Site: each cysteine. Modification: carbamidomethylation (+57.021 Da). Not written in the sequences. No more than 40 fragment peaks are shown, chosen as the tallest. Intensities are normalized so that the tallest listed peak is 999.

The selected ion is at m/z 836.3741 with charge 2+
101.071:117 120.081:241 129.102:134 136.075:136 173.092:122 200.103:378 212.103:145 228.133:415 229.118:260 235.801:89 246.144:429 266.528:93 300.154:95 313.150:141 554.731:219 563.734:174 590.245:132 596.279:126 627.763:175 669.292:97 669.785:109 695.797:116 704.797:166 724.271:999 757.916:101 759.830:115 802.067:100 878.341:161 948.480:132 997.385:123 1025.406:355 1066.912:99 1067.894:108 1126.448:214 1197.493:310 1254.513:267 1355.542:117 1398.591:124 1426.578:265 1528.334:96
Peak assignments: Imm-Q (101.071), Imm-F (120.081), Imm-Y (136.075), internal-TA (173.092), internal-AQ (200.103), y2-H2O (228.133), y2-NH3 (229.118), y2 (246.144), y3-NH3 (300.154), b9-H2O 2+ (554.731), b9 2+ (563.734), b10-H2O 2+ (590.245), b11 2+ (627.763), b12-H2O 2+ (669.292), b12-NH3 2+ (669.785), b13-H2O 2+ (704.797), b5 (724.271), b7 (878.341), y10 (948.480), b8 (1025.406), b9 (1126.448), b10 (1197.493), b11 (1254.513), b12 (1355.542), b13 (1426.578)
Call: YRCEDPGFTAGTAQV
Assignment confidence: 0.99
Other candidates: none
Modified residues: only the fixed ones
Elemental formula: C71H106N20O25S
Error: -1.3 ppm
Matched intensity: 78%
Backbone bonds with an ion: 8 of 14
Neutral mass: 1670.734 Da
Order not fixed by the main ion series: Y1-D5, P6-G7, Q14-V15

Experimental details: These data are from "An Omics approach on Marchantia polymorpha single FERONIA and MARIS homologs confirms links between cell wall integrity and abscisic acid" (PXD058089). The sample material stems from Marchantia polymorpha. Conditions of this sample: run type: fraction series; material: thallus with rhizoids; pooled conditions: Tak-1, Tak-2, Mpfer-1, Mpmri-1; extract: strong cation exchange fractionation; fraction: SCX fraction 6. Digestion of the proteins employed trypsin. Mass spectrometer Q Exactive Plus, fragmentation HCD.